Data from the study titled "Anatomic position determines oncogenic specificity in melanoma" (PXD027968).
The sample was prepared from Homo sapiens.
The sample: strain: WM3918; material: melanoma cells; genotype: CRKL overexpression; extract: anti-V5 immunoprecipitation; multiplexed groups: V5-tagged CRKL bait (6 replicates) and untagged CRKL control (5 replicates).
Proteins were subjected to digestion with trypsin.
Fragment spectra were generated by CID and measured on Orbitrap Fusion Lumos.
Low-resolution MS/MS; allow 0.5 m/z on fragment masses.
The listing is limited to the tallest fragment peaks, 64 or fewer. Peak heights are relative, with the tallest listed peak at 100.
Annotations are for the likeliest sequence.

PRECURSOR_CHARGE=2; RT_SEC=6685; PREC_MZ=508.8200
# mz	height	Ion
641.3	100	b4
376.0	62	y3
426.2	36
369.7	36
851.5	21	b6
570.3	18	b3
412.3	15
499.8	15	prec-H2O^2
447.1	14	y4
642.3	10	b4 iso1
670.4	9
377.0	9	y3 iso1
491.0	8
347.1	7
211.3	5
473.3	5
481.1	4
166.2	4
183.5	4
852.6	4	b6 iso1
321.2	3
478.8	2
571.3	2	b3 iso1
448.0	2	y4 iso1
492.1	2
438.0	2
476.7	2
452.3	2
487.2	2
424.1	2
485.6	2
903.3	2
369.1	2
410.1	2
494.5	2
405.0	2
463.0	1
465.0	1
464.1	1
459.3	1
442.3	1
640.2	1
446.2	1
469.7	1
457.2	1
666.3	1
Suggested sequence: (+229.16)-NLIAPIF [45%]; or (+229.16)-NLLAPLF [45%]
Mass alone cannot separate the I and L versions.